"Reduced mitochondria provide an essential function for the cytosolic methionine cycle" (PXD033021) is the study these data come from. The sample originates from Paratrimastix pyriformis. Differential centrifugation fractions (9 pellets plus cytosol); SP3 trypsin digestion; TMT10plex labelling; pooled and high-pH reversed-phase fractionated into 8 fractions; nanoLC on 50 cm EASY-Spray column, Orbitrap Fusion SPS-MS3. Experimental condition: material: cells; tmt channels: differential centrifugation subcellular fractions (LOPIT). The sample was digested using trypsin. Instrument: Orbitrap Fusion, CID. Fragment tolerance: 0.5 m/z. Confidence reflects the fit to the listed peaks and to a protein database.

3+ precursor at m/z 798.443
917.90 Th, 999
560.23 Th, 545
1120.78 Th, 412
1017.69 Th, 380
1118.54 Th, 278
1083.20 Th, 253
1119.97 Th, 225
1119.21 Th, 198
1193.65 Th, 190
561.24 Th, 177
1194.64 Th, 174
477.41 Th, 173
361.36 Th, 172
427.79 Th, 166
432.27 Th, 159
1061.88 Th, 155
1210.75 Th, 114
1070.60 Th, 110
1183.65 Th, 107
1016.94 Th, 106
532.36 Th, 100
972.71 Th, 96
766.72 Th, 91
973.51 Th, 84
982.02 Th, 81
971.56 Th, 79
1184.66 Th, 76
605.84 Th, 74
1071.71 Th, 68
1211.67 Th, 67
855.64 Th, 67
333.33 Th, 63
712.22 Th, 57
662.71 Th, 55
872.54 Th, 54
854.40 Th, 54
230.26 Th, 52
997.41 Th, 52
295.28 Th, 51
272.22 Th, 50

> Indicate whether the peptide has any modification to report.
Yes. Mods: a TMT 6/10/11-plex tag on the N-terminus.

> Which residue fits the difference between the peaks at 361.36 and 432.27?
Gap: 70.91 | Match: alanine (A) | Residue mass: 71.04

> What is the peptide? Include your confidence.
(tmt)-MAQPQSVVLPVMQQAQRPR - 0.99

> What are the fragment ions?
[(917.90, "y_16²⁺"), (560.23, "b_3"), (1193.65, "y_10-NH3"), (561.24, "b_3 iso1"), (1194.64, "y_10-NH3 iso1"), (361.36, "b_1"), (432.27, "b_2"), (1061.88, "b_17²⁺"), (1210.75, "y_10"), (1070.60, "b_8"), (1183.65, "b_9"), (1016.94, "y_18²⁺"), (532.36, "a_3"), (972.71, "y_17-H2O²⁺"), (982.02, "y_17²⁺"), (971.56, "b_7"), (1184.66, "b_9 iso1"), (605.84, "y_10²⁺"), (1071.71, "b_8 iso1"), (1211.67, "y_10 iso1"), (333.33, "a_1"), (712.22, "y_12²⁺"), (662.71, "y_11²⁺"), (872.54, "b_6"), (854.40, "b_6-H2O"), (997.41, "y_8-NH3"), (272.22, "y_2")]

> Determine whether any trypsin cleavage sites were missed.
No, none.

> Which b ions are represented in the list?
b1, b2, b3, b6, b7, b8, b9 and b17.

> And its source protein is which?
Uncharacterized protein (PAPYR_5337, A0ABQ8UHU9), residues 170 to 188.

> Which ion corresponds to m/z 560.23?
Peak m/z 560.23 -> b_3: the first 3 residues (MAQ), charge 1+.